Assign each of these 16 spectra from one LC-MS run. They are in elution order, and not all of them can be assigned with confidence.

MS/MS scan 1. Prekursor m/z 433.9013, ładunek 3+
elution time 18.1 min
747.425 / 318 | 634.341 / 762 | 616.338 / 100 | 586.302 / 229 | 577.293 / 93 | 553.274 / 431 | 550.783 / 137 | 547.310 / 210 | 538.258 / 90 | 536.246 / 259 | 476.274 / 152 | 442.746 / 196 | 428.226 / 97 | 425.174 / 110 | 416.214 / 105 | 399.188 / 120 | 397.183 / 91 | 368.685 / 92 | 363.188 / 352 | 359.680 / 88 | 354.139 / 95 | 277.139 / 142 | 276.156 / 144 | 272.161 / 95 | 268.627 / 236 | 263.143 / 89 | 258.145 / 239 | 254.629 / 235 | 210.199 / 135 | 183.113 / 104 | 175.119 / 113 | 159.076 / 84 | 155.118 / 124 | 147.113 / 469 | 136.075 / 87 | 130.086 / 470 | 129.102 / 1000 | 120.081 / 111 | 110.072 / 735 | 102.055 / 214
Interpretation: KASEHLSALSEK (near certain, 99%)
Interpreted peaks:
147.113 → y1+
276.156 → y2+
363.188 → y3+
476.274 → y4+
547.310 → y5+
634.341 → y6+
747.425 → y7+
442.746 → y8++
550.783 → y10++
586.302 → y11++
416.214 → b4+
553.274 → b5+
277.139 → b5++
577.293 → b11++
129.102 → y1-H2O+
130.086 → y1-NH3+
258.145 → y2-H2O+
183.113 → b2-NH3+
399.188 → b4-NH3+
536.246 → b5-NH3+
268.627 → b5-NH3++
368.685 → b7-NH3++
428.226 → precursor-NH3+++
159.076 → internal AS
272.161 → internal LSA
354.139 → internal SEH
102.055 → Imm-E
110.072 → Imm-H

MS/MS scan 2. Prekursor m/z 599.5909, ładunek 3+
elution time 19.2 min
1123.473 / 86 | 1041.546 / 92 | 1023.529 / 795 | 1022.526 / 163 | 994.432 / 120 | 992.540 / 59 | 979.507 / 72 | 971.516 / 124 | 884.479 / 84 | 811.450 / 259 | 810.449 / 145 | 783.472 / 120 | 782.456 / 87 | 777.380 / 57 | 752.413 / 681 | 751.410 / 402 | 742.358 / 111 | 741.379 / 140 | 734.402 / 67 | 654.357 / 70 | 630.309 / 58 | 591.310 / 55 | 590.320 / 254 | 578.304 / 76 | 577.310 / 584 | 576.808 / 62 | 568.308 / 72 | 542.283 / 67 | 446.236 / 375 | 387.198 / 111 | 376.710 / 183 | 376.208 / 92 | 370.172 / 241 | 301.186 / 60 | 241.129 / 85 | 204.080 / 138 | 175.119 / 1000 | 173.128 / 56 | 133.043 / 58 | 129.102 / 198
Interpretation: C[Carbamidomethyl]AAENKEGC[Carbamidomethyl]FAEEGPK (very likely, 90%)
Interpreted peaks:
301.186 → y3+
630.309 → y6+
777.380 → y7+
994.432 → y9+
1123.473 → y10+
129.102 → y1-H2O+
133.043 → a1+
204.080 → a2+

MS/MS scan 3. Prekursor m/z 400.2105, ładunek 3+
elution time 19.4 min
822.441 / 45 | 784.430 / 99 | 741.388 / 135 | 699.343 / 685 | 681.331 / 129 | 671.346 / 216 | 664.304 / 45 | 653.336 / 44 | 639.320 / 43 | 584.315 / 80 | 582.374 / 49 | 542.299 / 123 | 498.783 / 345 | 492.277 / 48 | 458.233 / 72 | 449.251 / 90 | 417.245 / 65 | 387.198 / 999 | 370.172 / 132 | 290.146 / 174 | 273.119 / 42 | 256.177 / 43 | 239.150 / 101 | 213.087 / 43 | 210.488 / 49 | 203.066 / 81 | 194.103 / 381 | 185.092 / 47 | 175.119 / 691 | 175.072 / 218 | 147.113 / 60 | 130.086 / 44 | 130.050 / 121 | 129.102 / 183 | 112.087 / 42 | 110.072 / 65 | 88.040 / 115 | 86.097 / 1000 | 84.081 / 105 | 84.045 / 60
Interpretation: [Formyl]-VSSRPSGIPDR (likely, 75%) / VS[Formyl]SRPSGIPDR (long shot, 5%) / VSS[Formyl]RPSGIPDR (long shot, 5%)
The fragments leave the site open.
Interpreted peaks (first sequence):
175.119 → y1+
290.146 → y2+
387.198 → y3+
194.103 → y3++
741.388 → y7+
449.251 → y8++
458.233 → b4+
699.343 → b7+
273.119 → y2-NH3+
370.172 → y3-NH3+
681.331 → b7-H2O+
671.346 → a7+
175.072 → internal SS
185.092 → internal PS
213.087 → internal PD
86.097 → Imm-L/I
88.040 → Imm-D
112.087 → Imm-R-NH3

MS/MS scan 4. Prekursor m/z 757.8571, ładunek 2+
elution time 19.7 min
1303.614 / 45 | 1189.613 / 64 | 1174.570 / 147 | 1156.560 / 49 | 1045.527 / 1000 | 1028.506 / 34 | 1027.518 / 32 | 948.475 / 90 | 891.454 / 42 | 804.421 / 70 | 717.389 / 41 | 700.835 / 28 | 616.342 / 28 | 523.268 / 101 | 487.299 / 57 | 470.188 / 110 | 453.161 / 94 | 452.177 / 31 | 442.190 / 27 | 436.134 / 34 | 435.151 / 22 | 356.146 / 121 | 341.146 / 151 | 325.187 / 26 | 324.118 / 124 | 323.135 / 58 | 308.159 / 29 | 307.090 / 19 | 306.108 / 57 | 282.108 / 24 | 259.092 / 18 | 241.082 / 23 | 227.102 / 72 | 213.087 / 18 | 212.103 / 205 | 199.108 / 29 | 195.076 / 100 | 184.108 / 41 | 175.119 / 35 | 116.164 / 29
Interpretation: NPEEPGSSTEAQIR (near certain, 99%)
Interpreted peaks:
175.119 → y1+
487.299 → y4+
616.342 → y5+
717.389 → y6+
804.421 → y7+
891.454 → y8+
948.475 → y9+
1045.527 → y10+
523.268 → y10++
1174.570 → y11+
1303.614 → y12+
700.835 → y13++
212.103 → b2+
341.146 → b3+
470.188 → b4+
1027.518 → y10-H2O+
1028.506 → y10-NH3+
1156.560 → y11-H2O+
195.076 → b2-NH3+
323.135 → b3-H2O+
324.118 → b3-NH3+
452.177 → b4-H2O+
453.161 → b4-NH3+
184.108 → a2+
442.190 → a4+
199.108 → internal PE-CO
227.102 → internal PE
241.082 → internal EE-H2O
259.092 → internal EE
356.146 → internal PEE

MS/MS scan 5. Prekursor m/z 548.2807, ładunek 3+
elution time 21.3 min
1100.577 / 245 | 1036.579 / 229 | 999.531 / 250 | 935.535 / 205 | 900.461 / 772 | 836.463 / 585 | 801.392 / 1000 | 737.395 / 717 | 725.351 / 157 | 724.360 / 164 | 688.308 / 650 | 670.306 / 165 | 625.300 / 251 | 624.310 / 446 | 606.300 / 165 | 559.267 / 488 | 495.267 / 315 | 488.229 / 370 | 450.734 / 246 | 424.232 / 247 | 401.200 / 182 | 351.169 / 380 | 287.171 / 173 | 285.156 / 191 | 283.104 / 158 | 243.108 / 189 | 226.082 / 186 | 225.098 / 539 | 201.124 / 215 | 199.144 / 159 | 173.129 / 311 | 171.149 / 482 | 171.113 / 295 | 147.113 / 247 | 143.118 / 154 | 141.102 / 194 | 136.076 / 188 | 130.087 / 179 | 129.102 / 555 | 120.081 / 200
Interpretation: LGNQETVVLEAHGM[Oxidation]K via the M+1 peak (near certain, 99%)
Interpreted peaks:
147.113 → y1+
351.169 → y3+
488.229 → y4+
559.267 → y5+
688.308 → y6+
801.392 → y7+
401.200 → y7++
900.461 → y8+
450.734 → y8++
999.531 → y9+
1100.577 → y10+
171.113 → b2+
285.156 → b3+
129.102 → y1-H2O+
130.087 → y1-NH3+
287.171 → y3-CH4SO+
424.232 → y4-CH4SO+
495.267 → y5-CH4SO+
624.310 → y6-CH4SO+
737.395 → y7-CH4SO+
836.463 → y8-CH4SO+
935.535 → y9-CH4SO+
1036.579 → y10-CH4SO+
625.300 → b6-H2O+
724.360 → b7-H2O+
725.351 → b7-NH3+
143.118 → a2+
171.149 → internal VV-CO
173.129 → internal TV-CO
199.144 → internal VV
201.124 → internal TV
243.108 → internal NQ

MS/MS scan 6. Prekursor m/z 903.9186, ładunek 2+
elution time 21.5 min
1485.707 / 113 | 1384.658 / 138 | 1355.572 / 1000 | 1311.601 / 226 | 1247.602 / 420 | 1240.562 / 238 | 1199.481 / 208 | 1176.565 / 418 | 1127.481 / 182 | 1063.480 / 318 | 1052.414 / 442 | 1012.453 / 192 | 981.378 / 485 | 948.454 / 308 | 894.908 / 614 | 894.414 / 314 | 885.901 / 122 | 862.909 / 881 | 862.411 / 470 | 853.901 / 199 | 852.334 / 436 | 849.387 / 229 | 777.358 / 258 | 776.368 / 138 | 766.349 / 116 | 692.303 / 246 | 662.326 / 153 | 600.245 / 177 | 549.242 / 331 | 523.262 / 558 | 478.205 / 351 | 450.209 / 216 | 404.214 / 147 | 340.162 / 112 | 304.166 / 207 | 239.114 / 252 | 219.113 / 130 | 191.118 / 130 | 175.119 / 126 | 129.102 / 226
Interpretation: QQTHALDVM[Oxidation]QDSFNR via the M+1 peak (near certain, 99%)
Interpreted peaks:
175.119 → y1+
523.262 → y4+
766.349 → y6+
1012.453 → y8+
1127.481 → y9+
1240.562 → y10+
1311.601 → y11+
849.387 → y7-CH4SO+
948.454 → y8-CH4SO+
1063.480 → y9-CH4SO+
1176.565 → y10-CH4SO+
1247.602 → y11-CH4SO+
1384.658 → y12-CH4SO+
1485.707 → y13-CH4SO+
239.114 → b2-H2O+
340.162 → b3-H2O+
478.205 → b4-NH3+
549.242 → b5-NH3+
662.326 → b6-NH3+
776.368 → b7-H2O+
777.358 → b7-NH3+
894.414 → precursor-H2O++
894.908 → precursor-NH3++

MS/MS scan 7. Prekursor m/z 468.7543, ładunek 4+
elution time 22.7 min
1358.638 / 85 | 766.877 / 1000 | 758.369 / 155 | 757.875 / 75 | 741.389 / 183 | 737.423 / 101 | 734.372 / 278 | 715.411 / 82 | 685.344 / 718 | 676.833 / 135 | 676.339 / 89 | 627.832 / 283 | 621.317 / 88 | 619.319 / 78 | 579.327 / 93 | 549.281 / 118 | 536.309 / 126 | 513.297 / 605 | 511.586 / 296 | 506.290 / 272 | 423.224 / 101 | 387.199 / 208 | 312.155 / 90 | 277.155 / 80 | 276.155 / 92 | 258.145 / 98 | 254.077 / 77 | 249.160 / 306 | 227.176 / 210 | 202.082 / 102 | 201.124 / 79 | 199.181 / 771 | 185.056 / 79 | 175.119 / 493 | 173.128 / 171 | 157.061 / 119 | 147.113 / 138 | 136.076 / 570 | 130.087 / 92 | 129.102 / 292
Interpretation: no confident match

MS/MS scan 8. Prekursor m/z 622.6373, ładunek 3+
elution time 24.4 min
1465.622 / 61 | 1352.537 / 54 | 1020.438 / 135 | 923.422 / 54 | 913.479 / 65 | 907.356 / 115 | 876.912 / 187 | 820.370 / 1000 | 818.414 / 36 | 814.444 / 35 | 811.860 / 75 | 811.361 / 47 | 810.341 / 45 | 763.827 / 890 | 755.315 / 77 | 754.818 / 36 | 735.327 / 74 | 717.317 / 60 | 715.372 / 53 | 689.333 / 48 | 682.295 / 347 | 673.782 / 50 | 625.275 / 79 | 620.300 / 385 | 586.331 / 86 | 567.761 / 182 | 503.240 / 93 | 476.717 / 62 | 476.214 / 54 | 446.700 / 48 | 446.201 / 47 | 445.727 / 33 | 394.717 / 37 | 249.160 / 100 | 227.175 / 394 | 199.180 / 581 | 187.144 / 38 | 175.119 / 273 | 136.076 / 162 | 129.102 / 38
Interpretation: LLIYNDENRN[Deamidated]SGVSDR (very likely, 90%) / LLIYNDEN[Deamidated]RNSGVSDR (long shot, 5%)
The fragments leave the site open.
Interpreted peaks (first sequence):
175.119 → y1+
620.300 → y6+
735.327 → y7+
503.240 → y9++
567.761 → y10++
625.275 → y11++
682.295 → y12++
763.827 → y13++
820.370 → y14++
876.912 → y15++
227.175 → b2+
717.317 → y7-H2O+
673.782 → y12-NH3++
754.818 → y13-H2O++
755.315 → y13-NH3++
811.361 → y14-H2O++
811.860 → y14-NH3++
715.372 → b6-NH3+
199.180 → a2+
136.076 → Imm-Y

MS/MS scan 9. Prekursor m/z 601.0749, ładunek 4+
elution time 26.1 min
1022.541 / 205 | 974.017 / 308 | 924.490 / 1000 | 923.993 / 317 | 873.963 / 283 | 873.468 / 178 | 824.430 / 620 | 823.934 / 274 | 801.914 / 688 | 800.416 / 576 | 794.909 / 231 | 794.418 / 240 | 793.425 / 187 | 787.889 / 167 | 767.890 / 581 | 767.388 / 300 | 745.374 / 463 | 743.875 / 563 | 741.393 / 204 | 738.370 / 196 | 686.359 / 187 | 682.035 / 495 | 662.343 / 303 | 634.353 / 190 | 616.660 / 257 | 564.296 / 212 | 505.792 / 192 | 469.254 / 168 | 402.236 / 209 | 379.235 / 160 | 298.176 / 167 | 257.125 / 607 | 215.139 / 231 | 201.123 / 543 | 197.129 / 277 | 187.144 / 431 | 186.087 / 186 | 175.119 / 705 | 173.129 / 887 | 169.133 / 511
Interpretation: AGQVPVTVIYKDTERPSGIPDR via the M+3 peak (very likely, 90%)
Interpreted peaks:
175.119 → y1+
741.393 → y7+
564.296 → y10++
767.388 → y13++
823.934 → y14++
873.468 → y15++
923.993 → y16++
257.125 → b3+
767.890 → y13++ isotope
824.430 → y14++ isotope
873.963 → y15++ isotope
924.490 → y16++ isotope

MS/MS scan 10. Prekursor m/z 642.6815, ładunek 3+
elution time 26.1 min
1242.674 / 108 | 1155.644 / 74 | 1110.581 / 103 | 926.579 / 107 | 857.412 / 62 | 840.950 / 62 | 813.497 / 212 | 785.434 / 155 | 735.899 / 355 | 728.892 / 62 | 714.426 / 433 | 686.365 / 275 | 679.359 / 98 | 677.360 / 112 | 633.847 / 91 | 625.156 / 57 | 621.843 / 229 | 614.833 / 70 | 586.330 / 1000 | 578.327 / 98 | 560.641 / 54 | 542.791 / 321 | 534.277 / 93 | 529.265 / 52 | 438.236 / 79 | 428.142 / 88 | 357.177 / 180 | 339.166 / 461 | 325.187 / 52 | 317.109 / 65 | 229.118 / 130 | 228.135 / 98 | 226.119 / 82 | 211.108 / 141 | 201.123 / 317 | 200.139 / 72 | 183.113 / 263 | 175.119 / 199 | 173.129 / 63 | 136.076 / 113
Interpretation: EVQVVESGGDLVKPGGSLR (likely, 75%) / something unlisted (long shot, 25%)
Interpreted peaks:
175.119 → y1+
586.330 → y6+
714.426 → y7+
813.497 → y8+
926.579 → y9+
1155.644 → y12+
578.327 → y12++
1242.674 → y13+
621.843 → y13++
686.365 → y14++
735.899 → y15++
785.434 → y16++
229.118 → b2+
357.177 → b3+
677.360 → y14-H2O++
840.950 → y17-NH3++
211.108 → b2-H2O+
339.166 → b3-H2O+
438.236 → b4-H2O+
201.123 → a2+
200.139 → internal VQ-CO
228.135 → internal VQ
317.109 → internal SGGD

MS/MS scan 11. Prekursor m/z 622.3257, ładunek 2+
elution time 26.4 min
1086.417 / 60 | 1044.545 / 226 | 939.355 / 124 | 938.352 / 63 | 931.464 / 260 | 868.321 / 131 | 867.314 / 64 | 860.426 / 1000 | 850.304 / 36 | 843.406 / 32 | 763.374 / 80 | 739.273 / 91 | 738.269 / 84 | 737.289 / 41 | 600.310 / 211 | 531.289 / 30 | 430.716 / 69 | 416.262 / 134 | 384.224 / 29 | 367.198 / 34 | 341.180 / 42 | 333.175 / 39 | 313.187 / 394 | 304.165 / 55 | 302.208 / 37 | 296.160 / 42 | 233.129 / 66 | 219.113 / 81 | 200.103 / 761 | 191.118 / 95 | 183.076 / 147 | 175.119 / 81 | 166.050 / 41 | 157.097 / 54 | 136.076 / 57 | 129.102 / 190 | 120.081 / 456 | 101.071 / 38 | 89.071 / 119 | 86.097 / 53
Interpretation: AQLAPYS[Dehydrated]DQLR (likely, 80%) / AQLAPYSD[Dehydrated]QLR (long shot, 5%)
The fragments leave the site open.
Interpreted peaks (first sequence):
175.119 → y1+
416.262 → y3+
531.289 → y4+
600.310 → y5+
763.374 → y6+
860.426 → y7+
430.716 → y7++
931.464 → y8+
1044.545 → y9+
200.103 → b2+
313.187 → b3+
384.224 → b4+
843.406 → y7-NH3+
183.076 → b2-NH3+
296.160 → b3-NH3+
367.198 → b4-NH3+
86.097 → Imm-L/I
101.071 → Imm-Q
136.076 → Imm-Y

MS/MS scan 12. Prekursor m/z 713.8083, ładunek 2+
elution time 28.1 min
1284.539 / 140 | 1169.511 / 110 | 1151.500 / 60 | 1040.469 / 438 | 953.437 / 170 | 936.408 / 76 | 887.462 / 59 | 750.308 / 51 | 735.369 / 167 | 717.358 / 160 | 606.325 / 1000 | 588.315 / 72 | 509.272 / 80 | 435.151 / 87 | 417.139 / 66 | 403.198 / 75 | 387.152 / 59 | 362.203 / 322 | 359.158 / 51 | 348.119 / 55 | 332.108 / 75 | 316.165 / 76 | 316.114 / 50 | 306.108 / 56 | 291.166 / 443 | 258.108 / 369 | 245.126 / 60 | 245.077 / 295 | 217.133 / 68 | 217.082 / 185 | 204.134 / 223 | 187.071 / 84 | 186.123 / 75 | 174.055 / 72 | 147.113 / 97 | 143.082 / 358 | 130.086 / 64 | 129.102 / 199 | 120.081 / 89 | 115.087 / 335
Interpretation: AADESW[Dioxidation]EPFASGK (very likely, 90%)
Interpreted peaks:
147.113 → y1+
204.134 → y2+
291.166 → y3+
362.203 → y4+
509.272 → y5+
606.325 → y6+
735.369 → y7+
953.437 → y8+
1040.469 → y9+
1169.511 → y10+
1284.539 → y11+
143.082 → b2+
258.108 → b3+
387.152 → b4+
129.102 → y1-H2O+
130.086 → y1-NH3+
186.123 → y2-H2O+
588.315 → y6-H2O+
717.358 → y7-H2O+
936.408 → y8-NH3+
1151.500 → y10-H2O+
115.087 → a2+
359.158 → a4+
187.071 → internal AD
217.082 → internal ES
245.077 → internal DE
306.108 → internal SW[Dioxidation]
316.114 → internal ADE
316.165 → internal PFA
332.108 → internal DES
348.119 → internal W[Dioxidation]E
403.198 → internal PFAS
417.139 → internal ESW[Dioxidation]-H2O
435.151 → internal ESW[Dioxidation]
120.081 → Imm-F

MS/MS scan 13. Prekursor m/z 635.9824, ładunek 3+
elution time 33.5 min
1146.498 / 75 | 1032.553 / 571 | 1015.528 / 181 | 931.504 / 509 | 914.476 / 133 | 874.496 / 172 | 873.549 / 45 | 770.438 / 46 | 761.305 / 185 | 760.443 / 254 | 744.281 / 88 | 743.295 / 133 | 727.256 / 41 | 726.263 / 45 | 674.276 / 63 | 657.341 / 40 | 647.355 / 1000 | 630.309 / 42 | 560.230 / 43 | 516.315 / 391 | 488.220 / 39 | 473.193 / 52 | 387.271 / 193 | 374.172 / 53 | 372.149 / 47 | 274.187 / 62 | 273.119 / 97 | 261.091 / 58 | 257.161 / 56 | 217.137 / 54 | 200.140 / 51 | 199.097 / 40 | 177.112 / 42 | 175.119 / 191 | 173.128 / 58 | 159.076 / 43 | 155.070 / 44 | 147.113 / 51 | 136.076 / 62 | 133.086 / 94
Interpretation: NN[Deamidated]KDSNSLTGNIMEIVR (likely, 65%) / N[Deamidated]NKDSNSLTGNIMEIVR (long shot, 30%)
The fragments leave the site open.
Interpreted peaks (first sequence):
175.119 → y1+
274.187 → y2+
387.271 → y3+
516.315 → y4+
647.355 → y5+
760.443 → y6+
931.504 → y8+
1032.553 → y9+
473.193 → b4+
560.230 → b5+
674.276 → b6+
761.305 → b7+
488.220 → b9++
1146.498 → b11+
257.161 → y2-NH3+
914.476 → y8-NH3+
1015.528 → y9-NH3+
743.295 → b7-H2O+
744.281 → b7-NH3+
372.149 → b7-H2O++
159.076 → internal TG
261.091 → internal ME
273.119 → internal TGN
374.172 → internal IME

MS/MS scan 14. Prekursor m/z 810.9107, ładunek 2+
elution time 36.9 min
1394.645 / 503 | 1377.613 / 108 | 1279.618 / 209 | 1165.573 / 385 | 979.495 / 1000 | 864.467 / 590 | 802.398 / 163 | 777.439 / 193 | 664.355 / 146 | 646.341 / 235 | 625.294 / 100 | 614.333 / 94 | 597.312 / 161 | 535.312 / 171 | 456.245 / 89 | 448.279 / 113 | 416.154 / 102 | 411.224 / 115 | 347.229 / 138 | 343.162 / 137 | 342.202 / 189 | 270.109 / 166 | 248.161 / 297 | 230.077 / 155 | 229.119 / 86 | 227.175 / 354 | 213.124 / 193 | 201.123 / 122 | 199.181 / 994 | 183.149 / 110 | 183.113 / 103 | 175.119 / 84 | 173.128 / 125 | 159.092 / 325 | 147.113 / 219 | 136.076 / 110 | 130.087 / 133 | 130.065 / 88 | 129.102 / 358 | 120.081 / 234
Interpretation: LLDNWDSLT[Formyl]STVTK (very likely, 85%) / something unlisted (long shot, 15%)
Interpreted peaks:
147.113 → y1+
248.161 → y2+
347.229 → y3+
448.279 → y4+
535.312 → y5+
664.355 → y6+
777.439 → y7+
864.467 → y8+
979.495 → y9+
1165.573 → y10+
1279.618 → y11+
1394.645 → y12+
227.175 → b2+
342.202 → b3+
456.245 → b4+
129.102 → y1-H2O+
130.087 → y1-NH3+
646.341 → y6-H2O+
1377.613 → y12-NH3+
625.294 → b5-NH3+
199.181 → a2+
802.398 → precursor-NH3++
173.128 → internal SL-CO
183.113 → internal SL-H2O
201.123 → internal SL
229.119 → internal LD
230.077 → internal DN
343.162 → internal LDN
416.154 → internal DNW
159.092 → Imm-W

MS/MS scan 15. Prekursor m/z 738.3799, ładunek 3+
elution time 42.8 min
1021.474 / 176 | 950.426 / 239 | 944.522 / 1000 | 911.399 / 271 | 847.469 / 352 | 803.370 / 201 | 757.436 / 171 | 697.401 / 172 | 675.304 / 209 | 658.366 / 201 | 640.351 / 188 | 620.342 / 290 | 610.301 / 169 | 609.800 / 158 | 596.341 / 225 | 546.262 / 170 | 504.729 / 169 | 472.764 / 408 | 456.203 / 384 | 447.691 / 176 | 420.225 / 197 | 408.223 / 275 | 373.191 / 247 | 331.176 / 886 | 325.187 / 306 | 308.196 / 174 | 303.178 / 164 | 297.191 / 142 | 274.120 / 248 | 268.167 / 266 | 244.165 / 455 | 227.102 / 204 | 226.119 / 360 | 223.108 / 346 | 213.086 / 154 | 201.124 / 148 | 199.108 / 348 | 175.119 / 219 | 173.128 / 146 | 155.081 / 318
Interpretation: ATLVC[Carbamidomethyl]LVSDFYPGAVTVAW[Oxidation]K (long shot, 35%) / something unlisted (likely, 65%)
Interpreted peaks:
420.225 → y3+
620.342 → y5+
847.469 → y8+
944.522 → y9+
472.764 → y9++
658.366 → b6+
757.436 → b7+
331.176 → y2-H2O+
155.081 → b2-H2O+
268.167 → b3-H2O+
640.351 → b6-H2O+
226.119 → internal PGA
325.187 → internal PGAV
373.191 → internal LVC[Carbamidomethyl]

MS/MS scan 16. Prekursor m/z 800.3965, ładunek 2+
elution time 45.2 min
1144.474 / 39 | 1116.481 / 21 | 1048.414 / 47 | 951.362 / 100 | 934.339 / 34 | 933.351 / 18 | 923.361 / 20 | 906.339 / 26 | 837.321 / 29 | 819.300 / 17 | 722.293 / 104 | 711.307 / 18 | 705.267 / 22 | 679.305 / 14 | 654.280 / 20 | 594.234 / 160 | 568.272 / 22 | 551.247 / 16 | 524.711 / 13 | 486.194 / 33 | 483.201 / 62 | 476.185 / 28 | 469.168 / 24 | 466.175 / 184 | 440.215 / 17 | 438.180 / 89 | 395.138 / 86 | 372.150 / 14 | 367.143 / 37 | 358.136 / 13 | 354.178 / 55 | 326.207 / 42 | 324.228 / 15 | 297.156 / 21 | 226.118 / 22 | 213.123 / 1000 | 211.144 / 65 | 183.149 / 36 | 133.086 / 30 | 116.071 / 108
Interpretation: C[Pyro-carbamidomethyl]PGPAQQDNPLILPP (likely, 70%) / something unlisted (long shot, 30%)
Interpreted peaks:
116.071 → y1+
213.123 → y2+
326.207 → y3+
395.138 → b4+
466.175 → b5+
594.234 → b6+
722.293 → b7+
837.321 → b8+
951.362 → b9+
1048.414 → b10+
705.267 → b7-NH3+
933.351 → b9-H2O+
934.339 → b9-NH3+
1144.474 → b11-NH3+
367.143 → a4+
438.180 → a5+
183.149 → internal PL-CO
211.144 → internal PL
226.118 → internal GPA
297.156 → internal PAQ
324.228 → internal PLI
354.178 → internal GPAQ
358.136 → internal QDN
372.150 → internal QQD
440.215 → internal DNPL
486.194 → internal QQDN
654.280 → internal PAQQDN

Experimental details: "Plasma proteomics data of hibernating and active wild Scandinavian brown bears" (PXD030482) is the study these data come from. Species: Ursus arctos arctos. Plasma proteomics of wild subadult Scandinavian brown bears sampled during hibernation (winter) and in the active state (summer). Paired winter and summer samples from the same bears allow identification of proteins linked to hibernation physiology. Conditions of this sample: material: blood plasma (EDTA); extract: 50K MWCO filter permeate. The enzyme used for digestion was trypsin. Tandem mass spectra were obtained on Q Exactive HF by means of HCD fragmentation.